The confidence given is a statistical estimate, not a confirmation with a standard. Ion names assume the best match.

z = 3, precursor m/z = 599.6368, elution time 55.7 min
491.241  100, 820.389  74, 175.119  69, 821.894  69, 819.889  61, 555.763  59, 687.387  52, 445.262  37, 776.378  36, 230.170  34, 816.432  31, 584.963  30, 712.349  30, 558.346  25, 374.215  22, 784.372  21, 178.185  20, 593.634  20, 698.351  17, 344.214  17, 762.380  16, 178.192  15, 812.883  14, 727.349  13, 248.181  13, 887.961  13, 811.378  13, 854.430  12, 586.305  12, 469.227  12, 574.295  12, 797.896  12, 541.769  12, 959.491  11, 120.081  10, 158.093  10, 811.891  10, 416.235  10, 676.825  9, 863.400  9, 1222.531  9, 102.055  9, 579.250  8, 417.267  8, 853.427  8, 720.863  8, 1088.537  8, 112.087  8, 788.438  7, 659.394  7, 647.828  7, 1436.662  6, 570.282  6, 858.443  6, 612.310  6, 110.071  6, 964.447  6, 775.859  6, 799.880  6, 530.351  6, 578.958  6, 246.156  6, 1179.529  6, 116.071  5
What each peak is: y1 +R (175.119) | y2 +A (246.156) | y3 +Q (374.215) | y5 +AE (574.295) | y8 +GNL (858.443) | y9 +T (959.491) | y10^2 +E(na) (555.763) | y12^2 +IE (676.825) | y13^2 +T (727.349) | b1 +(tmt)-N (344.214) | b2 +T (445.262) | b3 +I (558.346) | b4 +E (687.387) | y1-NH3 (158.093) | y11-NH3 (1222.531) | y13-NH3 (1436.662) | a2 (417.267) | a3 (530.351) | a4 (659.394) | precursor-H2O^3 (593.634) | immonium E (102.055) | immonium R-NH3 (112.087) | intact tag (230.170)
Best candidate: (tmt)-NTIEETGNLAEQAR and a sodium ion in place of a proton (+21.982 Da), position not fixed by the fragments [good, 90%]
From protein: Laminin subunit gamma-1 (LAMC1, P11047); Protein's organism: Homo sapiens; Neutral mass: 1795.889 Da

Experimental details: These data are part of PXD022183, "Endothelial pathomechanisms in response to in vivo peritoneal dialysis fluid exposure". The sample was obtained from Homo sapiens. Proteins were digested with trypsin. Peptides were fragmented with HCD and the spectra were recorded on Q Exactive.